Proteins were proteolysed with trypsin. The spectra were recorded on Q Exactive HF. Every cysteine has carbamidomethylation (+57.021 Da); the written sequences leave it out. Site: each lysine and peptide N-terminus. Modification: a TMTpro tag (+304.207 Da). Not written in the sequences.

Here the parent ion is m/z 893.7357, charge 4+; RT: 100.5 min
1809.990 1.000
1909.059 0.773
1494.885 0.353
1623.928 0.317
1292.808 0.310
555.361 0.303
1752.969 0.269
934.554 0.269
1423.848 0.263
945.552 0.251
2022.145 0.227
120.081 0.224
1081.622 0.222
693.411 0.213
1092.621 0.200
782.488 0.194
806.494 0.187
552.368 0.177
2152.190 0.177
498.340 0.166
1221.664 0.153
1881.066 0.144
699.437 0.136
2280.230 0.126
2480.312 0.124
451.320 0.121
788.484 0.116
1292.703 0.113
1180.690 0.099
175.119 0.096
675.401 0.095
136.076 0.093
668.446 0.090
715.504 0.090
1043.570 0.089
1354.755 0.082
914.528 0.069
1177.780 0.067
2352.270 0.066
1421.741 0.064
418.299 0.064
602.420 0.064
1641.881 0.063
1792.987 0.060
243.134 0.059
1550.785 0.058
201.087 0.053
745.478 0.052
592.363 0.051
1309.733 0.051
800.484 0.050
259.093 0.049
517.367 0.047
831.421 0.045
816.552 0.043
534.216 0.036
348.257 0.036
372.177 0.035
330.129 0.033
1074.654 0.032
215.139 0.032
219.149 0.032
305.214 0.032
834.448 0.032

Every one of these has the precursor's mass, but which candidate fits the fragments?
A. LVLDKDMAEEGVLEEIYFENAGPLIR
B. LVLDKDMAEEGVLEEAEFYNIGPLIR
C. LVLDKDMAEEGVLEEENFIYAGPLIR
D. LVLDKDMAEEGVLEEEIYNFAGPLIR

B - LVLDKDMAEEGVLEEAEFYNIGPLIR. Matched fragment ions of the b and y series: 19 for A, 25 for B, 19 for C and 19 for D.

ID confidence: 0.99
Fragment assignments: [(175.119, "y1"), (498.340, "y4"), (555.361, "y5"), (668.446, "y6"), (782.488, "y7"), (945.552, "y8"), (1092.621, "y9"), (1221.664, "y10"), (1292.703, "y11"), (1421.741, "y12"), (1550.785, "y13"), (418.299, "b1"), (517.367, "b2"), (745.478, "b4"), (1177.780, "b5"), (1292.808, "b6"), (1423.848, "b7"), (1494.885, "b8"), (1623.928, "b9"), (1752.969, "b10"), (1809.990, "b11"), (1909.059, "b12"), (2022.145, "b13"), (2280.230, "b15"), (2480.312, "b17"), (1881.066, "a12"), (201.087, "int AE"), (215.139, "int LE-28"), (243.134, "int LE"), (259.093, "int EE"), (330.129, "int AEE"), (372.177, "int LEE"), (120.081, "imm(F)"), (136.076, "imm(Y)"), (305.214, "tag ion")]
Apparently also in the isolation window: LLAITQEASDTSWQALIDEDR [z=3] - y4 534.216, b3 602.420, b4 715.504, b5 816.552, y7 831.421